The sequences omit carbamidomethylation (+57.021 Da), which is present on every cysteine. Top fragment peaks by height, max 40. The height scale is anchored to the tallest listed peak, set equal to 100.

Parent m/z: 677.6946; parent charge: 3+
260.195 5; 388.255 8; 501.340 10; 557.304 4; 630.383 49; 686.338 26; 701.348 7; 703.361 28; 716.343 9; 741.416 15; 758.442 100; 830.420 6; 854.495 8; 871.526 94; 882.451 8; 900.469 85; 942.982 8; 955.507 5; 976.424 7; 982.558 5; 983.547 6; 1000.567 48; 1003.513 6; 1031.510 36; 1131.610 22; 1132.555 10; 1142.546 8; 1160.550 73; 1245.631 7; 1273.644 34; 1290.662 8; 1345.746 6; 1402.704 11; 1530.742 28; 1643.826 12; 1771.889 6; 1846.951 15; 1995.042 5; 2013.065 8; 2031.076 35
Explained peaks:
- 758.442: y6
- 871.526: y7
- 900.469: b7
- 1160.550: b9
- 630.383: y5
- 1000.567: y8
- 1031.510: b8
- 2031.076: p
- 1273.644: b10
- 1530.742: b12
- 686.338: b6
- 1131.610: y9
- 741.416: y6-NH3
- 1846.951: y14
- 1643.826: b13
- 1132.555: a9
- 501.340: y4
- 388.255: y3
- 942.982: b15²⁺
- 854.495: y7-NH3
- 882.451: b7-H2O
- 1142.546: b9-H2O
- 701.348: b11²⁺
- 1771.889: b14
- 983.547: y8-NH3
- 1345.746: y10
- 1003.513: a8
- 982.558: y8-H2O
- 260.195: y2
- 557.304: y9-H2O²⁺
Possible identities:
1. ALKDEEK[+86.0368]MELQEIQLK	90%
Modifications: hydroxyisobutyrylation on K7
Calculated mass: 2030.0606 Da
Error: +0.7 ppm
Explained intensity: 89%
Backbone bonds with an ion: 11 of 15
Precursor neutral mass: 2030.062 Da
Order not fixed by the main ion series: A1-L2, K3-E6

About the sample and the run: The origin of the sample is Mus musculus. The study asks whether protein lactylation drives the transition from acute kidney injury to chronic kidney disease in mice. Severe and moderate ischemic AKI models (35 or 25 min bilateral renal ischemia) were compared, and the lactylome of kidney tissue was profiled over time after injury. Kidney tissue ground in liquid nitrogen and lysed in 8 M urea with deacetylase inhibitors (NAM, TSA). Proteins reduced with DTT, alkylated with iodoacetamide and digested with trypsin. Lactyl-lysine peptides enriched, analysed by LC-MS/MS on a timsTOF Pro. Digestion protease: trypsin. Instrument for these spectra: timsTOF Pro. Fragment peaks have been charge-reduced to 1+ wherever their charge could be determined.